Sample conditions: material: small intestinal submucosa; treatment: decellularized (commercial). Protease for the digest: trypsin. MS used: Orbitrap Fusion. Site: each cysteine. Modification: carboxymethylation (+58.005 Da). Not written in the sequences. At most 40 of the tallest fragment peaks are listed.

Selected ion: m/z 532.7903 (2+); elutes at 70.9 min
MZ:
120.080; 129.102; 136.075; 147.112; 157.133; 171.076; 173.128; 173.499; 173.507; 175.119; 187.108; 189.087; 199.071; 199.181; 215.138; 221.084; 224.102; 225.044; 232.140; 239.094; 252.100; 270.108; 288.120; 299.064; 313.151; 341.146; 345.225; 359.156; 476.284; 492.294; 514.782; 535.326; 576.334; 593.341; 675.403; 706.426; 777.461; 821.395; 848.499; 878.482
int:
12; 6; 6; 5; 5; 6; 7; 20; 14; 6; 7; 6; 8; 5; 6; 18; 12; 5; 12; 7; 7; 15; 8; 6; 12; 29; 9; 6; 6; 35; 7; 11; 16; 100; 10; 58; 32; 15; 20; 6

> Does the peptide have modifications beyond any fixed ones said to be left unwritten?
No, none.

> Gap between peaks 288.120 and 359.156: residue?
Observed difference: 71.036. Matching residue: alanine (A). Residue mass: 71.037.

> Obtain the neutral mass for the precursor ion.
1063.566 Da, the result of (m/z minus 1.00728) times 2.

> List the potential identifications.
{"ESAALTFLGR": 0.99}

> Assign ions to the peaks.
120.08 -> immonium F, 175.12 -> y1, 189.09 -> a2, 199.07 -> b2-H2O, 215.14 -> internal LT, 232.14 -> y2, 270.11 -> b3-H2O, 288.12 -> b3, 341.15 -> b4-H2O, 345.23 -> y3, 359.16 -> b4, 492.29 -> y4, 593.34 -> y5, 706.43 -> y6, 777.46 -> y7, 848.50 -> y8

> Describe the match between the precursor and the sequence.
Since the calculated m/z is 532.7904, the error works out to -0.2 ppm.